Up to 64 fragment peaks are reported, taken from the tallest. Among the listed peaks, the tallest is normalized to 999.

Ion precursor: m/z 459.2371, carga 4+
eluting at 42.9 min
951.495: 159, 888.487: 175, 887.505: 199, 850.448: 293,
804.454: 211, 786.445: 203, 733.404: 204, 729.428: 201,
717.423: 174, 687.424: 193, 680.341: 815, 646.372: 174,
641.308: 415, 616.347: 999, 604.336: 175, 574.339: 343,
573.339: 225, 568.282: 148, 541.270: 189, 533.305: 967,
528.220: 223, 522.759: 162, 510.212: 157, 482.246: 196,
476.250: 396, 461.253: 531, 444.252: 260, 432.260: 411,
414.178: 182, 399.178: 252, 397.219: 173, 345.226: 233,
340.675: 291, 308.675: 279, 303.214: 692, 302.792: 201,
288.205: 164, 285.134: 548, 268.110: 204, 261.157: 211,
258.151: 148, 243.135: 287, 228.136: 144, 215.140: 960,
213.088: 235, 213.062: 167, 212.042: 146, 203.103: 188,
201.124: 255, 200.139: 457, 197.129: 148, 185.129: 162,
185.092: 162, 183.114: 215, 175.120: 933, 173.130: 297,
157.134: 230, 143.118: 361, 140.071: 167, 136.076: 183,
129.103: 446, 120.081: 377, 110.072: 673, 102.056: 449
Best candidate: LEFHNIETGIM[Oxidation]TEKR
Estimated confidence: 0.99
Chemical formula: C79H128N22O26S
Calculated monoisotopic mass: 1832.9091 Da
Intensity explained: 62%
Bond coverage: 11 of 14
Residues whose order the peaks leave open: L1-E2, H4-N5, I6-E7
Marked peaks:
ion	m/z
y5-CH4SO	616.347
y4	533.305
a2	215.140
y1	175.120
y5	680.341
y2	303.214
imm. H	110.072
int FH	285.134
int NI-CO	200.139
imm. E	102.056
b5	641.308
y3	432.260
y8++	476.250
imm. F	120.081
y7	850.448
y5++	340.675
b2	243.135
y5-CH4SO++	308.675
y8-CH4SO++	444.252
int FHN	399.178
int EFHN	528.220
y7-CH4SO	786.445
y6-CH4SO	729.428
y12+++	482.246
int EFH	414.178
y6++	397.219
y8	951.495
y4-H2O++	258.151
int NI	228.136

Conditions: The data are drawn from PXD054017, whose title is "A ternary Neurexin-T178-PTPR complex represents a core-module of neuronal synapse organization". The study covers Mus musculus and Rattus norvegicus. Proteolysis was carried out with trypsin. The fragments were produced by HCD.